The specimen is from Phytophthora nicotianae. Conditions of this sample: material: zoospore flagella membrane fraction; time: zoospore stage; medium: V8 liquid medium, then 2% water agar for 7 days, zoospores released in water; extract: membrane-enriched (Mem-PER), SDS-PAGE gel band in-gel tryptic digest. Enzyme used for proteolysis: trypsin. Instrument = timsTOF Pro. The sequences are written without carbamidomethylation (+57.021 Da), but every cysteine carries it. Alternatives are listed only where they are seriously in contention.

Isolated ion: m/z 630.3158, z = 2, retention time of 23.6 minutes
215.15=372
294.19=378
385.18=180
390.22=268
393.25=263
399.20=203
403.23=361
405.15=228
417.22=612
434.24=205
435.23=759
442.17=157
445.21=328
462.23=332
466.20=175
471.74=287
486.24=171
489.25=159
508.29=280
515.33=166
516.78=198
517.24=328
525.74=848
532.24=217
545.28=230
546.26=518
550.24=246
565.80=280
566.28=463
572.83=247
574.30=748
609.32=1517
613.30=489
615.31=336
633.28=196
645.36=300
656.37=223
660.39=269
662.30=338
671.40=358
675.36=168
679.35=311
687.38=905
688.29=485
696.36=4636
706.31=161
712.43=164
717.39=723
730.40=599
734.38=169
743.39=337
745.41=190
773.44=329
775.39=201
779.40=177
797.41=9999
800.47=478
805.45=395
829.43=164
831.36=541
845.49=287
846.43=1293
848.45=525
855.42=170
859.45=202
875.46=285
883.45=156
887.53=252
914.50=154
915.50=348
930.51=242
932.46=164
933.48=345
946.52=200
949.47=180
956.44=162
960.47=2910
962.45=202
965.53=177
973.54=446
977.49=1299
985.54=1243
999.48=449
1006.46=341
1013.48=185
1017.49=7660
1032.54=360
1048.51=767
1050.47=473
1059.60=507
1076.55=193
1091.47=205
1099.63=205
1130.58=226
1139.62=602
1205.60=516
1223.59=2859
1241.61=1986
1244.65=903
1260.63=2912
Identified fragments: y2 (294.19) | y3 (393.25) | y7 2+ (399.20) | internal LGYT (435.23) | b4-H2O (445.21) | y8-H2O 2+ (471.74) | b5-H2O (546.26) | y10 2+ (565.80) | y5 (609.32) | b6-H2O (633.28) | y6 (696.36) | y7-H2O (779.40) | y7 (797.41) | y8 (960.47) | y9-H2O (999.48) | y9 (1017.49) | y10 (1130.58)
Candidate: ELGYTSSQ[Deamidated]VFK, probability 95%
Modifications: deamidation on Q8 | Bond coverage: 8 of 10 | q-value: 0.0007 | Order not shown by the fragments: S7-Q8, F10-K11